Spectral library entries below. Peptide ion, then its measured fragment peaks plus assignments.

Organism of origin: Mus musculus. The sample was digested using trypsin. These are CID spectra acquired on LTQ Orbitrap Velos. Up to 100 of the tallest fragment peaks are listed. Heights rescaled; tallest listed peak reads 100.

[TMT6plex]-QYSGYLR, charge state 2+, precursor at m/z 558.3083
(158.078, 2)
(173.169, 1)
(175.116, 15) y1
(230.179, 13)
(247.208, 3)
(249.108, 1)
(271.193, 12)
(288.272, 2)
(295.689, 2)
(324.100, 1)
(330.213, 11)
(357.196, 1)
(358.217, 24) b1
(399.155, 2)
(400.597, 2)
(414.746, 1)
(434.248, 3) y3-17
(451.291, 2)
(473.246, 1)
(491.255, 1) y4-17
(493.347, 4)
(508.279, 5) y4
(519.386, 1)
(521.322, 11)
(522.290, 1)
(526.603, 3)
(527.431, 2)
(528.508, 2)
(534.329, 2)
(535.346, 4)
(536.277, 2)
(537.308, 8)
(539.312, 1)
(540.512, 5)
(542.204, 1)
(543.318, 8)
(544.530, 1)
(549.552, 47)
(552.455, 2)
(578.373, 2)
(580.410, 1)
(590.340, 1)
(595.324, 14) y5
(596.198, 1)
(608.295, 11) b3
(647.311, 3) b4-18
(648.408, 1)
(665.372, 38) b4
(666.317, 2)
(682.434, 1)
(683.420, 1)
(740.451, 1)
(741.419, 1)
(758.377, 54) y6
(759.443, 4)
(800.404, 15) a5
(810.418, 2) b5-18
(811.473, 1)
(827.643, 2)
(828.409, 100) b5
(829.452, 5)
(830.496, 1)
(846.357, 1)
(868.464, 2)
(869.498, 3)
(886.440, 20)
(887.504, 1)
(897.471, 1)
(913.435, 8)
(923.444, 2) b6-18
(924.495, 1) b6-17
(940.492, 3)
(941.446, 62)
(942.505, 4)
(943.449, 3)
(944.290, 1)
(957.451, 26)
(958.430, 40)
(959.404, 26)
(960.409, 29)
(961.400, 47)
(987.443, 2)
Conf.: 0.99